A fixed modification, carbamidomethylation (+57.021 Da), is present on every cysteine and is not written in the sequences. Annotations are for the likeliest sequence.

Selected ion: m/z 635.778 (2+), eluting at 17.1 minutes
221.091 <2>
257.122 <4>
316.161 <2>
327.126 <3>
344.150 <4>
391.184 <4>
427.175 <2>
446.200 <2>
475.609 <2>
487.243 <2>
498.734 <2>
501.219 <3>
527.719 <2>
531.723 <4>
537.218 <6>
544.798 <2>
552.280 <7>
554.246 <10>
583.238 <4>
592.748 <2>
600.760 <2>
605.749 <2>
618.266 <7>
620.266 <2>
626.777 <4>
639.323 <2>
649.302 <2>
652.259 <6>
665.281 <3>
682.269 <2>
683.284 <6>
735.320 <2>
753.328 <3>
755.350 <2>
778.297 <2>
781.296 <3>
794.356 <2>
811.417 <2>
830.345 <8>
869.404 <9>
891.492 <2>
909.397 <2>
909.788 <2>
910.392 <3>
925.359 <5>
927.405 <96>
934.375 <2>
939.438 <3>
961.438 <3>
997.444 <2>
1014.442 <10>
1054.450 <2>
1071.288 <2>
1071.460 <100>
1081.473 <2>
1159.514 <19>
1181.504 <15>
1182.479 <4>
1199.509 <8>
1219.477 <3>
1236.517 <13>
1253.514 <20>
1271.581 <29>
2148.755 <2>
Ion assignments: y3+ 391.184 | y4+ 554.246 | y5+ 683.284 | y6+ 830.345 | y7+ 927.405 | y8+ 1014.442 | y9+ 1071.460 | y10+ 1199.509 | b3+ 257.122 | b4+ 344.150 | y4-NH3+ 537.218 | y5-H2O+ 665.281 | y7-H2O+ 909.397 | y7-NH3+ 910.392 | y9-NH3+ 1054.450 | y9-NH3++ 527.719 | y10-H2O+ 1181.504 | y10-NH3+ 1182.479 | b4-NH3+ 327.126 | a4+ 316.161 | parent-H2O++ 626.777 | int PFEYD 652.259 | int PFEYDE 781.296
Peptide call: AQGSPFEYDEK
Confidence in the match: 99%
PTMs: none | Formula: C56H79N13O21 | Theoretical neutral mass: 1269.5513 Da | Bond coverage: 8 of 10 | Protein match: Peroxisomal hydratase-dehydrogenase-epimerase (PDIGIT_LOCUS10163, A0A9W4XTI1) | Protein's organism: Periconia digitata | Order not fixed by the main ion series: D9-K11

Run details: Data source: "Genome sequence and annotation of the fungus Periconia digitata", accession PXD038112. The sample originates from Periconia digitata. Recorded for this sample: strain: Y3 (CNCM I-4278); material: mycelium. The protein sample was treated with trypsin for digestion. For these measurements the instrument was timsTOF Pro.